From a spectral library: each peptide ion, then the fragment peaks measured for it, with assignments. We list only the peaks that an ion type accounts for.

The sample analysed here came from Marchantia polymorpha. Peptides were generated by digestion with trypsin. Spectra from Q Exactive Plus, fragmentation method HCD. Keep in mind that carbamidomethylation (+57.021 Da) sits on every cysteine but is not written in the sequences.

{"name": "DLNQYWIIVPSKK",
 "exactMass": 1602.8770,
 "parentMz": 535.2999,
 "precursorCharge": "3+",
 "peak_list": {"129.102": [11, "y1-H2O"],"130.086": [2, "y1-NH3"],"136.075": [6, "imm. Y"],"147.112": [4, "y1"],"159.091": [21, "imm. W"],"185.092": [3, "int. PS"],"185.164": [5, "int. IV-CO"],"199.180": [2, "int. II-CO"],"201.123": [100, "a2"],"213.159": [2, "int. IV"],"216.134": [5, "int. SK"],"221.144": [1, "y4-H2O++"],"227.174": [2, "int. II"],"229.118": [14, "b2"],"230.149": [6, "y4++"],"243.108": [25, "int. NQ"],"257.196": [2, "y2-H2O"],"264.134": [2, "int. QY-CO"],"272.175": [3, "int. WI-CO"],"275.207": [6, "y2"],"279.683": [2, "y5++"],"292.128": [2, "int. QY"],"295.176": [1, "int. PSK-H2O"],"300.170": [2, "int. WI"],"313.186": [18, "int. PSK"],"322.156": [3, "int. YW-CO"],"343.160": [3, "b3"],"344.228": [1, "y3-H2O"],"350.149": [5, "int. YW"],"356.192": [1, "int. LNQ"],"362.240": [5, "y3"],"406.171": [13, "int. NQY"],"412.254": [3, "int. VPSK"],"441.281": [6, "y4-H2O"],"454.191": [1, "b4-NH3"],"459.291": [85, "y4"],"471.219": [5, "b4"],"478.209": [2, "int. QYW"],"485.807": [2, "y8++"],"540.349": [2, "y5-H2O"],"558.360": [25, "y5"],"567.338": [1, "y9++"],"592.250": [5, "int. NQYW"],"606.285": [2, "a5"],"617.257": [2, "b5-NH3"],"622.360": [4, "y10-H2O++"],"634.281": [8, "b5"],"671.445": [31, "y6"],"679.875": [2, "y11-NH3++"],"784.527": [21, "y7"],"802.356": [2, "b6-H2O"],"803.339": [4, "b6-NH3"],"820.360": [8, "b6"],"916.422": [3, "b7-NH3"],"933.439": [4, "b7"],"970.606": [16, "y8"],"1133.668": [11, "y9"]}}
Posterior probability: 99%

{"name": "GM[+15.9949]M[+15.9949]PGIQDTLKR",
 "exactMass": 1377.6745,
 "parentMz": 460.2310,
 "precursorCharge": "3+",
 "peak_list": {"101.071": [13, "imm. Q"],"104.053": [30, "imm. M"],"141.066": [23, "b2-CH4SO"],"158.091": [4, "y1-NH3"],"175.119": [59, "y1"],"205.064": [60, "b2"],"259.175": [7, "y4++"],"268.165": [7, "int. PGI"],"288.100": [18, "b3-CH4SO"],"303.213": [10, "y2"],"352.099": [10, "b3"],"371.713": [8, "y6-H2O++"],"372.206": [9, "y6-NH3++"],"380.719": [8, "y6++"],"416.297": [10, "y3"],"437.263": [5, "y7++"],"438.898": [23, "precursor-CH4SO+++"],"465.769": [13, "y8++"],"505.294": [6, "y9-H2O++"],"505.788": [6, "y9-NH3++"],"506.173": [5, "b5"],"511.250": [5, "int. PGIQD"],"514.297": [100, "y9++"],"517.346": [22, "y4"],"555.257": [7, "b6-CH4SO"],"555.816": [26, "y10-CH4SO++"],"578.808": [8, "y10-H2O++"],"587.811": [15, "y10++"],"632.370": [29, "y5"],"743.408": [5, "y6-NH3"],"760.431": [33, "y6"],"873.509": [7, "y7"],"930.532": [17, "y8"],"1027.586": [5, "y9"]}}
Posterior probability: 99%

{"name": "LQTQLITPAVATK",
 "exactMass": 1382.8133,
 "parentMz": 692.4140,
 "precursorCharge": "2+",
 "peak_list": {"101.071": [10, "imm. Q"],"129.102": [6, "y1-H2O"],"130.086": [4, "y1-NH3"],"147.113": [10, "y1"],"169.096": [5, "int. PA"],"202.118": [3, "int. QT-CO"],"212.102": [10, "int. QT-H2O"],"214.154": [9, "a2"],"225.123": [33, "b2-NH3"],"227.175": [3, "int. LI"],"230.113": [48, "int. QT"],"242.149": [100, "b2"],"248.160": [14, "y2"],"268.165": [7, "int. PAV"],"270.144": [6, "int. TPA"],"319.197": [24, "y3"],"325.187": [15, "b3-H2O"],"326.170": [4, "b3-NH3"],"339.202": [8, "int. PAVA"],"340.160": [4, "int. QTQ-H2O"],"343.197": [48, "b3"],"355.233": [5, "int. QLI"],"358.170": [4, "int. QTQ"],"369.212": [4, "int. TPAV"],"418.264": [8, "y4"],"440.249": [9, "int. PAVAT"],"453.245": [9, "b4-H2O"],"454.228": [9, "b4-NH3"],"456.280": [8, "int. TQLI"],"471.255": [10, "b4"],"512.313": [7, "y10-H2O++"],"556.348": [5, "a5"],"562.838": [9, "y11-H2O++"],"567.312": [4, "b5-NH3"],"584.341": [11, "b5"],"586.355": [77, "y6"],"669.396": [5, "y7-H2O"],"683.410": [4, "precursor-H2O++"],"683.905": [4, "precursor-NH3++"],"687.402": [81, "y7"],"782.479": [4, "y8-H2O"],"800.486": [80, "y8"],"913.570": [67, "y9"],"1023.610": [3, "y10-H2O"],"1024.597": [8, "y10-NH3"],"1041.625": [25, "y10"],"1142.677": [82, "y11"]}}
Posterior probability: 99%

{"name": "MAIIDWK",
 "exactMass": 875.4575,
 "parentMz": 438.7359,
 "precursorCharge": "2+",
 "peak_list": {"104.053": [95, "imm. M"],"129.102": [11, "y1-H2O"],"130.085": [6, "y1-NH3"],"147.113": [20, "y1"],"157.133": [10, "int. AI-CO"],"159.091": [22, "imm. W"],"175.089": [90, "a2"],"185.128": [13, "int. AI"],"199.180": [14, "int. II-CO"],"201.123": [2, "int. ID-CO"],"203.084": [61, "b2"],"227.174": [8, "int. II"],"229.117": [4, "int. ID"],"274.120": [6, "int. DW-CO"],"288.170": [10, "a3"],"298.154": [7, "b3-H2O"],"298.211": [2, "int. AII"],"302.112": [5, "int. DW"],"315.180": [6, "y2-H2O"],"316.166": [21, "b3"],"333.191": [100, "y2"],"337.697": [2, "y5++"],"342.201": [20, "int. IID"],"413.238": [11, "int. AIID"],"415.194": [4, "int. IDW"],"430.210": [4, "y3-H2O"],"431.195": [2, "y3-NH3"],"448.218": [44, "y3"],"528.279": [2, "int. IIDW"],"543.287": [3, "y4-H2O"],"561.301": [48, "y4"],"656.370": [2, "y5-H2O"],"674.385": [59, "y5"],"745.422": [63, "y6"]}}
Posterior probability: 99%

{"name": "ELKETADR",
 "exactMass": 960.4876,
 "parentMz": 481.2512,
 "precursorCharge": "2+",
 "peak_list": {"101.108": [5, "imm. K"],"102.055": [10, "a1"],"158.092": [10, "y1-NH3"],"175.119": [43, "y1"],"215.139": [39, "a2"],"223.105": [9, "y4-NH3++"],"225.123": [4, "b2-H2O"],"243.134": [3, "b2"],"288.118": [7, "int. TAD"],"290.144": [6, "y2"],"351.674": [15, "y6-NH3++"],"353.218": [4, "b3-H2O"],"360.188": [46, "y6++"],"361.183": [24, "y3"],"416.727": [10, "y7++"],"462.230": [62, "y4"],"472.246": [100, "precursor-H2O++"],"573.262": [18, "y5-H2O"],"591.273": [75, "y5"],"719.367": [40, "y6"]}}
Posterior probability: 99%

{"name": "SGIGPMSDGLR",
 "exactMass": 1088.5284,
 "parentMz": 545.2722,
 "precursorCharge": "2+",
 "peak_list": {"104.053": [5, "imm. M"],"127.086": [11, "int. GP-CO"],"143.118": [11, "int. GI-CO"],"145.060": [6, "b2"],"155.081": [14, "int. GP"],"158.093": [3, "y1-NH3"],"171.113": [10, "int. GI"],"175.119": [18, "y1"],"230.149": [4, "a3"],"240.135": [7, "b3-H2O"],"258.145": [11, "b3"],"268.165": [2, "int. IGP"],"286.121": [2, "int. GPM"],"297.156": [4, "b4-H2O"],"315.165": [8, "b4"],"345.224": [27, "y3"],"379.187": [3, "y7-H2O++"],"388.191": [41, "y7++"],"416.701": [13, "y8++"],"460.253": [6, "y4"],"536.264": [14, "precursor-H2O++"],"547.283": [33, "y5"],"678.323": [22, "y6"],"775.375": [55, "y7"],"814.385": [3, "y8-H2O"],"832.396": [100, "y8"]}}
Posterior probability: 99%